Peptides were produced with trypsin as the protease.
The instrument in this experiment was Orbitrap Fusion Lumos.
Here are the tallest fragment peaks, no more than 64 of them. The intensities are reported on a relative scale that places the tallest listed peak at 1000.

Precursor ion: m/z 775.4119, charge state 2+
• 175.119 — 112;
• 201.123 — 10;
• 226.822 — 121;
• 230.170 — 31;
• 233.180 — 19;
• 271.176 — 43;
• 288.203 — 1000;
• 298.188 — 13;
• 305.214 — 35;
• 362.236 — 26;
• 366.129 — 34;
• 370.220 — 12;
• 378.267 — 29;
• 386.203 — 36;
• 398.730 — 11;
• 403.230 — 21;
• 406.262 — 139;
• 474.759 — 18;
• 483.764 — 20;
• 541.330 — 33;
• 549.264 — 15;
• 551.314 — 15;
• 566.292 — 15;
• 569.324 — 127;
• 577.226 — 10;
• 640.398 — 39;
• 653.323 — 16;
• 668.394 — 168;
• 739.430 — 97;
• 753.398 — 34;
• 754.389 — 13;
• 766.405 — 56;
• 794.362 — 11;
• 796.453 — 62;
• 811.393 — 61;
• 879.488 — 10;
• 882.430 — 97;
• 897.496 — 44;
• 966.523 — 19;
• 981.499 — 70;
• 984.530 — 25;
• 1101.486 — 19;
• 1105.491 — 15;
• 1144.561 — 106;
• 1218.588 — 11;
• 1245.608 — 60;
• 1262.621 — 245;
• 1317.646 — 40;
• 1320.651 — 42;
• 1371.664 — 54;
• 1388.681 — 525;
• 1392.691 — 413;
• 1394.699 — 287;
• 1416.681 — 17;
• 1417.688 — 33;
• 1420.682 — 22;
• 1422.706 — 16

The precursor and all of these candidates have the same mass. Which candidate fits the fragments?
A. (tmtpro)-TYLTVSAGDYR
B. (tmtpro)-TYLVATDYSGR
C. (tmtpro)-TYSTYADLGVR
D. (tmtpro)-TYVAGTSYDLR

Candidate D, (tmtpro)-TYVAGTSYDLR. b and y ions matched to peaks: 5 for A, 5 for B, 5 for C and 17 for D.

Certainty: confident
Identified fragments: 175.119 is y1 | 271.176 is y2-NH3 | 288.203 is y2 | 305.214 is cleaved tag | 366.129 is int. SYD | 378.267 is a1 | 386.203 is y3-NH3 | 403.230 is y3 | 406.262 is b1 | 541.330 is a2 | 549.264 is y4-NH3 | 551.314 is b2-H2O | 566.292 is y4 | 569.324 is b2 | 640.398 is a3 | 653.323 is y5 | 668.394 is b3 | 739.430 is b4 | 766.405 is p-H2O++ | 794.362 is y7-NH3 | 796.453 is b5 | 811.393 is y7 | 879.488 is b6-H2O | 882.430 is y8 | 897.496 is b6 | 966.523 is b7-H2O | 981.499 is y9 | 984.530 is b7 | 1144.561 is y10 | 1262.621 is b9